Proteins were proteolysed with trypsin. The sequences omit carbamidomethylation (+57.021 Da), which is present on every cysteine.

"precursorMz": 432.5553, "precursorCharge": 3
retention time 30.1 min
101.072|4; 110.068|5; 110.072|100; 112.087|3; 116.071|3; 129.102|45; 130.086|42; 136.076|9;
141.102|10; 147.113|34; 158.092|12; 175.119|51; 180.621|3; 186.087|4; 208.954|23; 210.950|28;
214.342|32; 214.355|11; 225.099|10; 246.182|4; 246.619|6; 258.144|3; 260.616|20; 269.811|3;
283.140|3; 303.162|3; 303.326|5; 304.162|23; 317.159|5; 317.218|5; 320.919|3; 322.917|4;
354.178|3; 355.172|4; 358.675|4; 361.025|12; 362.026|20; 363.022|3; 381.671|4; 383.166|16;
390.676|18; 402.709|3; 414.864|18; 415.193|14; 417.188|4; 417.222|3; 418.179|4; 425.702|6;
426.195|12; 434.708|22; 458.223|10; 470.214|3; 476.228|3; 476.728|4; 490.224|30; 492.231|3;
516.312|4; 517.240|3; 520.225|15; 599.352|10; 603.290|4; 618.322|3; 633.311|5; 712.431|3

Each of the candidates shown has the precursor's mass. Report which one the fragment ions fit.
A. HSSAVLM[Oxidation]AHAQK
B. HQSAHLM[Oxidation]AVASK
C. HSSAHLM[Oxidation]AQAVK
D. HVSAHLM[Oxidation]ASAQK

C, i.e. HSSAHLM[Oxidation]AQAVK. b and y ion matches: 3 for A, 1 for B, 13 for C and 1 for D.

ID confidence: high
Annotation: 110.072 (imm. H), 129.102 (y1-H2O), 130.086 (y1-NH3), 147.113 (y1), 490.224 (b9(2+)), 260.616 (b5(2+)), 390.676 (b7(2+)), 383.166 (b4), 520.225 (b5), 426.195 (b8(2+)), 599.352 (y6-CH4SO), 225.099 (b2), 633.311 (b6), 317.218 (y3), 317.159 (b6(2+)), 101.072 (imm. Q), 246.182 (y2), 417.188 (b8-H2O(2+)), 516.312 (y5), 355.172 (a4), 381.671 (b7-H2O(2+)), 712.431 (y7-CH4SO), 492.231 (a5)